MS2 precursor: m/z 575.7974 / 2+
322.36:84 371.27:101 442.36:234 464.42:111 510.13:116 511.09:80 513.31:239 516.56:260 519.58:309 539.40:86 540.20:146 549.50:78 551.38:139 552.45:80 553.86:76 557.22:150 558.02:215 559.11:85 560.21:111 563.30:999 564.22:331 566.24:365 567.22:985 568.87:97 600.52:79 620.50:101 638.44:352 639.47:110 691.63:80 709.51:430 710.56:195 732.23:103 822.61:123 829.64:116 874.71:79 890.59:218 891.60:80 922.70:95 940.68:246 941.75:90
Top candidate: AADALASSAAFR
Conf.: 99%
Runners-up: none found
Modified residues: none
Chemical formula: C49H79N15O17
Calculated mass: 1149.5778 Da
Explained intensity: 40%
Bond coverage: 6 of 11
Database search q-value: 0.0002
Stretches of unproven order: A1-A4, F11-R12
Fragment ions: 322.36 -> y(2) | 442.36 -> b(5) | 464.42 -> y(4) | 513.31 -> b(6) | 551.38 -> y(5) | 567.22 -> precursor-H2O(2+) | 600.52 -> b(7) | 638.44 -> y(6) | 639.47 -> y(6) M+1 | 709.51 -> y(7) | 710.56 -> y(7) M+1 | 822.61 -> y(8) | 829.64 -> b(10)

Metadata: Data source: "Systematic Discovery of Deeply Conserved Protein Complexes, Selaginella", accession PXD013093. Sample origin: Selaginella moellendorffii. The sample: run type: fraction series; material: green tissue; extract: native protein extract, size exclusion chromatography; fraction: SEC fraction 06. Peptides were produced with trypsin as the protease. Note that the instrument was Orbitrap Fusion Lumos. Expect fragment mass errors of up to 0.5 m/z.